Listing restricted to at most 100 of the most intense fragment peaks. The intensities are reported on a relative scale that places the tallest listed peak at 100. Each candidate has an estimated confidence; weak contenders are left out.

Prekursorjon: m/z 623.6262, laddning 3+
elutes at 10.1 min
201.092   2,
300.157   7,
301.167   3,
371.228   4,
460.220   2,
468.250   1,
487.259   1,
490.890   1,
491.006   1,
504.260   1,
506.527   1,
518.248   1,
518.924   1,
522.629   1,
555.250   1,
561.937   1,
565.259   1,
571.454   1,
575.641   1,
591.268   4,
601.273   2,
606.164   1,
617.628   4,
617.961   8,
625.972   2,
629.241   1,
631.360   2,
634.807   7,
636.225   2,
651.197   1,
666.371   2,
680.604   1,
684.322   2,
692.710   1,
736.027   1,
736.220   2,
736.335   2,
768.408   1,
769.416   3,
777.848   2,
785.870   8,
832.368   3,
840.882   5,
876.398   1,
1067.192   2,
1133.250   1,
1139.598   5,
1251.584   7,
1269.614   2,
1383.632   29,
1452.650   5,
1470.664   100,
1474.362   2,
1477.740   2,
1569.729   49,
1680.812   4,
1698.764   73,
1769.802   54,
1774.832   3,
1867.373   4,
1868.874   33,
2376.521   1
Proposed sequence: VAEVSDEDQQHTLQNR (confidence 99%)
PTMs: none
Elemental formula: C75H121N25O31
Share of listed intensity explained: 81%
Bond coverage: 9 of 15
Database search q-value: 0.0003
Measured neutral mass: 1867.857 Da
Residues whose order the peaks leave open: E7-Q10, T12-L13, Q14-R16
Peak labels:
* 300.157 = b3
* 468.250 = b5-H2O
* 504.260 = y8-NH3²⁺
* 601.273 = b6
* 617.628 = precursor-H2O³⁺
* 617.961 = precursor-NH3³⁺
* 631.360 = y5
* 634.807 = y10²⁺
* 768.408 = y6
* 840.882 = y14-H2O²⁺
* 876.398 = y15-H2O²⁺
* 1251.584 = y10-NH3
* 1383.632 = y11
* 1452.650 = b13
* 1470.664 = y12
* 1569.729 = y13
* 1698.764 = y14
* 1769.802 = y15
* 1868.874 = precursor

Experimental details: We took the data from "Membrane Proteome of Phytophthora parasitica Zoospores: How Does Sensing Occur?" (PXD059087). The sample originates from Phytophthora nicotianae. Recorded for this sample: material: zoospore cell body membrane fraction; time: zoospore stage; medium: V8 liquid medium, then 2% water agar for 7 days, zoospores released in water; extract: membrane-enriched (Mem-PER), SDS-PAGE gel band in-gel tryptic digest. The enzyme used for digestion was trypsin. The instrument in this experiment was timsTOF Pro.